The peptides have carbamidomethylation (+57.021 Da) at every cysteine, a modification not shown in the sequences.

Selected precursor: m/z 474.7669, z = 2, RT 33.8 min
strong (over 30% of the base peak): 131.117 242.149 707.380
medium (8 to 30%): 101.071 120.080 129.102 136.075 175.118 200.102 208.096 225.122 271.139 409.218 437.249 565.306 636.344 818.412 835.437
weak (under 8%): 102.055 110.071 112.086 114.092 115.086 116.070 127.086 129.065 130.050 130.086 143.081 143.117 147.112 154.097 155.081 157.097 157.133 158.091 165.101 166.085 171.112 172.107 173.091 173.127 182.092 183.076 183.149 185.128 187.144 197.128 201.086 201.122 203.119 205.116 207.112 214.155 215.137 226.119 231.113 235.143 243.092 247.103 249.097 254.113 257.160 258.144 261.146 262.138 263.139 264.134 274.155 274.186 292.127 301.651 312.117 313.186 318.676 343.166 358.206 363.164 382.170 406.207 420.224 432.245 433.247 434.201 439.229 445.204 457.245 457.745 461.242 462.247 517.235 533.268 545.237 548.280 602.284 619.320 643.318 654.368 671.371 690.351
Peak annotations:
y1 175.118
y2 274.186
y3 437.249
y4 565.306
y5 636.344
y5(2+) 318.676
y6 707.380
y7 835.437
b2 242.149
b3 313.186
y1-17 158.091
y2-17 257.160
y3-17 420.224
y4-17 548.280
y5-17 619.320
y6-17 690.351
y7-17 818.412
b2-17 225.122
a2 214.155
int. AA-28 115.086
int. AA 143.081
int. QA-28 172.107
int. QA 200.102
int. YV-28 235.143
int. YV 263.139
int. QY-28 264.134
int. QAA 271.139
int. QY 292.127
int. AQY 363.164
int. AAQY 434.201
immonium Q 101.071
immonium R-17 112.086
immonium Y 136.075
Proposed sequence: IQAAQYVR, high
Modifications: none; Chemical formula: C42H69N13O12; Backbone bonds with an ion: 7 of 7; Observed mass: 947.519 Da; Order not fixed by the main ion series: none

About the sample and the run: Digest: trypsin. MS2 spectra: HCD, acquired on Q Exactive.